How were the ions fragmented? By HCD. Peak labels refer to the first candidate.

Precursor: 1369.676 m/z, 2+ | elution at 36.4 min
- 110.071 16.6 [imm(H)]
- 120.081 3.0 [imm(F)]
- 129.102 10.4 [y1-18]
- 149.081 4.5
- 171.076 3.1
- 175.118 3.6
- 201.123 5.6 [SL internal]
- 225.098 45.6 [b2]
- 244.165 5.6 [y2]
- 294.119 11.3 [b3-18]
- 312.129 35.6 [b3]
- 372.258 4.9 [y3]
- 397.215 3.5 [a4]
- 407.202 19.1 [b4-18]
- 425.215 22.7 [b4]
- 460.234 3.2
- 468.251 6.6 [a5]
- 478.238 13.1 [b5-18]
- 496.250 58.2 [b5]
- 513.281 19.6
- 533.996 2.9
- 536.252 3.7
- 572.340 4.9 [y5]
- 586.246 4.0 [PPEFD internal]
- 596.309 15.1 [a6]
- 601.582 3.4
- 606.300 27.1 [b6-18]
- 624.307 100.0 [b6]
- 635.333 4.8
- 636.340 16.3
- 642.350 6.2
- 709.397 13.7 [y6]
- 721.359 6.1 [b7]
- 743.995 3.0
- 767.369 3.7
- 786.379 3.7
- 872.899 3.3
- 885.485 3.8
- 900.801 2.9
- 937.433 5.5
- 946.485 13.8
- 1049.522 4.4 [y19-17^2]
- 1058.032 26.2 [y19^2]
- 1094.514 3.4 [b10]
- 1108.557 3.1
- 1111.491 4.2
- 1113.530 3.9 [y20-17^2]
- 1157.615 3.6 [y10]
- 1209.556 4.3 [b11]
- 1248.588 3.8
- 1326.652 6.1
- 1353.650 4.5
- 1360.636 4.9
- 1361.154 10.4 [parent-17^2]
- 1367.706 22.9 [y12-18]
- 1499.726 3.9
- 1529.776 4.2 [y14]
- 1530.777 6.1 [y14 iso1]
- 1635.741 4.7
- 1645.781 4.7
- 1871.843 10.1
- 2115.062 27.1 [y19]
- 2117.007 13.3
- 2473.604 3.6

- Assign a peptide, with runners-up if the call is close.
    SHSLAQPPEFDSGVETFSIHAEKPK (0.99)